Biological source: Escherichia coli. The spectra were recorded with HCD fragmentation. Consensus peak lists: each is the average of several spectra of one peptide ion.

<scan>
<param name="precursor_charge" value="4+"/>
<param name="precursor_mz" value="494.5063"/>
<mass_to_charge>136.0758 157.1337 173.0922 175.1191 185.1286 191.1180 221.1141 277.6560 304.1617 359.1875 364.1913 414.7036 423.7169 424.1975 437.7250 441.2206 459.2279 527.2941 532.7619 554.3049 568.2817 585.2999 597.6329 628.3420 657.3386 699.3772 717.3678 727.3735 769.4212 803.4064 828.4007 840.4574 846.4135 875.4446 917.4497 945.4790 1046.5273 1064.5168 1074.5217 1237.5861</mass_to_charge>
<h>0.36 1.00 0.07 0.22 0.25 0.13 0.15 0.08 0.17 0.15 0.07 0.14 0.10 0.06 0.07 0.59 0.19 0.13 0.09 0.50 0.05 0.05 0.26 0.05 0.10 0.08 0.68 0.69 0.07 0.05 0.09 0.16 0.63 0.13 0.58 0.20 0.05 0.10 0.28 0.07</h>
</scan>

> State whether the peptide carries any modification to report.
No, there is none to report.

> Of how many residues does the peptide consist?
Peptide length = 17 residues.

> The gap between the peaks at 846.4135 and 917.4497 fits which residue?
The distance between the peaks is 71.0362, which fits the residue mass of alanine (A), 71.0371.

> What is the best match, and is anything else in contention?
ALADRLAEAFAEYLHER [0.99]

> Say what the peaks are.
136.0758: immonium Y, 157.1337: a(2), 175.1191: y(1), 185.1286: b(2), 221.1141: y(3)++, 277.6560: y(4)++, 304.1617: y(2), 359.1875: y(5)++, 414.7036: y(6)-H2O++, 424.1975: y(3)-NH3, 441.2206: y(3), 459.2279: y(7)++, 527.2941: b(5), 532.7619: y(8)++, 554.3049: y(4), 568.2817: y(9)++, 597.6329: y(15)+++, 717.3678: y(5), 828.4007: y(6)-H2O, 840.4574: b(8), 846.4135: y(6), 917.4497: y(7), 1064.5168: y(8)

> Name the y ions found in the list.
y1, y2, y3, y4, y5, y6, y7, y8, y9 and y15.

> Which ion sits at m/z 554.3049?
m/z: 554.3049 | Ion: y(4) | Description: the last 4 residues (LHER), charge 1+

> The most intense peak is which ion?
mz=157.1337; ion=a(2); description=the first 2 residues (AL), charge 1+, minus CO